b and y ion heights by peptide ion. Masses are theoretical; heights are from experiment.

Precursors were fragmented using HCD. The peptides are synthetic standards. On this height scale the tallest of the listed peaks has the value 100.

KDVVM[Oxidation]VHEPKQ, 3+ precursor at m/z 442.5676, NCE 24
599.300 ... 100.0 <y10++>
590.313 ... 57.7 <b10++>
147.076 ... 55.5 <y1>
541.787 ... 32.6 <y9++>
372.224 ... 30.3 <y3>
442.266 ... 29.9 <b4>
477.739 ... 23.9 <b8++>
492.253 ... 18.5 <y8++>
413.218 ... 17.9 <b7++>
319.666 ... 11.5 <y5++>
526.266 ... 10.7 <b9++>
638.326 ... 9.3 <y5>
501.267 ... 9.1 <y4>
954.471 ... 8.4 <b8>
295.154 ... 5.4 <b5++>
688.370 ... 4.1 <b6>
737.394 ... 4.0 <y6>
244.129 ... 4.0 <b2>
589.301 ... 4.0 <b5>
343.198 ... 3.0 <b3>
884.429 ... 2.8 <y7>
275.171 ... 2.6 <y2>
1051.524 ... 2.0 <b9>
825.429 ... 1.9 <b7>
369.201 ... 1.6 <y6++>

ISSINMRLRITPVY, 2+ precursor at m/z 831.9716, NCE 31
378.202 ... 100.0 <y3>
741.435 ... 49.2 <b13++>
536.308 ... 37.3 <b9++>
643.374 ... 28.1 <b11++>
861.519 ... 25.7 <y7>
479.250 ... 24.6 <y4>
182.081 ... 23.8 <y1>
201.123 ... 23.2 <b2>
802.424 ... 18.7 <b7>
281.150 ... 14.9 <y2>
288.155 ... 14.2 <b3>
775.430 ... 11.3 <y13++>
731.914 ... 11.0 <y12++>
592.850 ... 10.4 <b10++>
688.398 ... 10.4 <y11++>
631.856 ... 9.3 <y10++>
574.834 ... 9.0 <y9++>
748.435 ... 8.7 <y6>
915.508 ... 6.5 <b8>

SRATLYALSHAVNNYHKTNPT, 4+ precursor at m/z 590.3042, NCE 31
217.118 ... 100.0 <y2>
586.315 ... 81.9 <b11++>
714.699 ... 62.3 <b19+++>
763.410 ... 55.3 <b7>
529.309 ... 53.3 <b5>
698.342 ... 42.2 <y12++>
676.685 ... 36.9 <b18+++>
692.373 ... 35.8 <b6>
120.066 ... 35.1 <y1>
741.858 ... 34.7 <y13++>
749.892 ... 31.8 <b14++>
697.363 ... 28.8 <y6>
629.812 ... 19.5 <y11++>
556.281 ... 19.1 <y15+++>
798.400 ... 19.0 <y14++>
465.897 ... 17.6 <y12+++>
876.494 ... 17.5 <b8>
416.225 ... 17.0 <b4>
692.870 ... 17.0 <b13++>
643.003 ... 16.8 <b17+++>
382.208 ... 16.2 <b7++>
550.796 ... 16.1 <b10++>
560.304 ... 14.0 <y5>
532.602 ... 13.9 <y14+++>
494.908 ... 13.5 <y13+++>
963.526 ... 12.5 <b9>
831.423 ... 11.9 <b15++>
635.849 ... 11.1 <b12++>
833.918 ... 8.3 <y15++>
349.185 ... 8.0 <y6++>
346.690 ... 7.5 <b6++>
600.304 ... 7.5 <b16+++>
610.636 ... 7.0 <y16+++>
482.267 ... 6.9 <b9++>
430.717 ... 6.8 <y7++>
594.294 ... 6.8 <y10++>
705.692 ... 6.7 <y19+++>
331.161 ... 5.7 <y3>
438.751 ... 4.2 <b8++>
544.760 ... 3.9 <y9++>
500.264 ... 3.0 <b14+++>
315.178 ... 2.3 <b3>

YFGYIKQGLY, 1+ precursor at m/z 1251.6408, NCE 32
368.160 ... 100.0 <b3>
608.340 ... 67.5 <y5>
531.224 ... 52.9 <b4>
900.461 ... 43.6 <b7>
311.139 ... 35.2 <b2>
644.308 ... 22.6 <b5>
957.483 ... 19.9 <b8>
1070.567 ... 16.7 <b9>
721.424 ... 14.4 <y6>
772.403 ... 7.7 <b6>
480.245 ... 7.4 <y4>
941.509 ... 6.0 <y8>
182.081 ... 2.9 <y1>
884.488 ... 2.9 <y7>
295.165 ... 2.4 <y2>

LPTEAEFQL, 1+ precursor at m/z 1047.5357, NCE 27
641.314 ... 100.0 <b6>
916.441 ... 85.0 <b8>
788.383 ... 69.3 <b7>
512.271 ... 40.1 <b5>
934.452 ... 21.4 <y8>
441.234 ... 19.3 <b4>
211.144 ... 8.7 <b2>
260.160 ... 7.9 <y2>
607.309 ... 7.2 <y5>
407.229 ... 5.3 <y3>
736.351 ... 4.4 <y6>

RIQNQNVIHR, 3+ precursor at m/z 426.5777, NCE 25
425.262 ... 100.0 <y3>
754.395 ... 39.0 <b6>
312.178 ... 30.1 <y2>
638.373 ... 28.7 <y5>
398.251 ... 27.7 <b3>
524.330 ... 25.4 <y4>
512.294 ... 23.2 <b4>
377.701 ... 17.2 <b6++>
640.353 ... 16.3 <b5>
175.119 ... 14.5 <y1>
270.192 ... 12.9 <b2>
256.651 ... 9.9 <b4++>
320.680 ... 8.0 <b5++>
213.135 ... 6.3 <y3++>
853.464 ... 6.1 <b7>
262.669 ... 5.1 <y4++>
319.690 ... 4.0 <y5++>
156.593 ... 3.6 <y2++>
383.720 ... 2.6 <y6++>
440.741 ... 2.1 <y7++>
766.432 ... 2.0 <y6>
966.548 ... 1.9 <b8>
552.307 ... 1.6 <b9++>
199.629 ... 1.4 <b3++>
880.475 ... 1.1 <y7>
561.312 ... 1.0 <y9++>
504.770 ... 0.4 <y8++>

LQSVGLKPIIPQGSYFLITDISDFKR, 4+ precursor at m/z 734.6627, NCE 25
629.660 ... 100.0 <y16+++>
943.986 ... 45.5 <y16++>
898.834 ... 44.2 <y24+++>
242.150 ... 41.6 <b2>
1049.672 ... 17.2 <b10>
836.800 ... 10.2 <y22+++>
831.430 ... 8.2 <y14++>
329.182 ... 7.2 <b3>
936.588 ... 7.2 <b9>
1105.596 ... 6.3 <y19++>
869.823 ... 5.9 <y23+++>
981.500 ... 5.6 <y8>
525.340 ... 5.5 <b10++>
598.356 ... 5.0 <b6>
652.341 ... 4.4 <y5>
895.460 ... 3.6 <y15++>
468.797 ... 3.0 <b9++>
491.254 ... 3.0 <y8++>
1094.584 ... 2.9 <y9>
880.452 ... 2.8 <y7>
667.354 ... 2.8 <y17+++>
765.425 ... 2.7 <y6>
780.098 ... 2.5 <y20+++>
677.872 ... 2.4 <y11++>
428.250 ... 2.3 <b4>
547.796 ... 2.3 <y9++>
383.216 ... 2.1 <y6++>
802.920 ... 1.8 <y13++>
175.119 ... 1.8 <y1>
604.338 ... 1.7 <y10++>
737.400 ... 1.6 <y19+++>
450.282 ... 1.6 <y3>
759.404 ... 1.4 <y12++>
1207.668 ... 1.3 <y10>
941.520 ... 1.2 <y25+++>
565.309 ... 1.2 <y4>
1000.528 ... 1.2 <y17++>
412.255 ... 1.0 <b8++>
817.793 ... 0.9 <y21+++>
573.866 ... 0.8 <b11++>
864.988 ... 0.7 <b16++>
1354.737 ... 0.7 <y11>
440.730 ... 0.6 <y7++>
637.895 ... 0.6 <b12++>
485.272 ... 0.6 <b5>
326.674 ... 0.6 <y5++>
823.504 ... 0.5 <b8>
303.214 ... 0.5 <y2>
666.406 ... 0.4 <b13++>
791.454 ... 0.4 <b15++>
1169.644 ... 0.3 <y20++>
1517.800 ... 0.3 <y12>
225.645 ... 0.3 <y3++>
363.729 ... 0.2 <b7++>

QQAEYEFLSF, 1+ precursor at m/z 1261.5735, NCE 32
257.124 ... 100.0 <b2>
457.204 ... 79.9 <b4>
328.162 ... 52.8 <b3>
749.310 ... 46.1 <b6>
620.267 ... 41.1 <b5>
896.378 ... 26.5 <b7>
253.118 ... 24.4 <y2>

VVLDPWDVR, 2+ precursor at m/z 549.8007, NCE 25
900.457 ... 100.0 <y7>
672.346 ... 84.2 <y5>
199.144 ... 77.8 <b2>
787.373 ... 36.9 <y6>
336.677 ... 29.2 <y5++>
274.187 ... 14.5 <y2>
427.255 ... 13.8 <b4>
312.228 ... 8.3 <b3>
999.526 ... 5.3 <y8>
450.732 ... 3.0 <y7++>
394.190 ... 3.0 <y6++>
500.267 ... 2.8 <y8++>
575.294 ... 2.2 <y4>
825.414 ... 1.6 <b7>
175.119 ... 1.6 <y1>
389.214 ... 1.2 <y3>
924.483 ... 0.4 <b8>
524.308 ... 0.2 <b5>
710.387 ... 0.2 <b6>